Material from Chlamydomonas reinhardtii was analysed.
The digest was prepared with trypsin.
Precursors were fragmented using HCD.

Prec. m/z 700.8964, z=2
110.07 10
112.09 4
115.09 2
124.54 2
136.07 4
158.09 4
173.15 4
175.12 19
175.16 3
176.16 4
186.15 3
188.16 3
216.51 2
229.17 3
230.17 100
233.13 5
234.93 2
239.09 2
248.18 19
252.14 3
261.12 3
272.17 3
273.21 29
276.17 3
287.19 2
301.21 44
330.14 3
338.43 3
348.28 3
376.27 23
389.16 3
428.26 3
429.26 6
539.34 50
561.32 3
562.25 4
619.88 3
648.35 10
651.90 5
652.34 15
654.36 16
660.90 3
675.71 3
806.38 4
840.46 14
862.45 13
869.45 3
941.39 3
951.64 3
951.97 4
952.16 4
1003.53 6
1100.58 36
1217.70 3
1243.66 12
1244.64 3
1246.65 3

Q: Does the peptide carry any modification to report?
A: Yes, it has a TMT 6/10/11-plex tag on the N-terminus and a TMT 6/10/11-plex tag on K8.

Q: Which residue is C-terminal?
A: Residue: lysine (K).

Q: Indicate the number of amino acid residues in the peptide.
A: It has 8 residues.

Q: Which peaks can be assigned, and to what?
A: y1 = 376.27, y2 = 539.34, y3 = 654.36, y5 = 840.46, y6 = 1003.53, y7 = 1100.58, b1 = 301.21, b3 = 561.32, b4 = 648.35, b6 = 862.45, a1 = 273.21, PY-CO internal = 233.13, PY internal = 261.12, PYSVD internal = 562.25, immonium Y = 136.07, cleaved tag = 230.17

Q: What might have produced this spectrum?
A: (tmt)-APYSVDYK(tmt) (99%)

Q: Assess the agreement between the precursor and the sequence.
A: The calculated m/z is 700.8949, so the error is +2.1 ppm.

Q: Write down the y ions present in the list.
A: y1, y2, y3, y5, y6 and y7.

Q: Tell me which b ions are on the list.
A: b1, b3, b4 and b6.

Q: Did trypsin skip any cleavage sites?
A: No site was missed.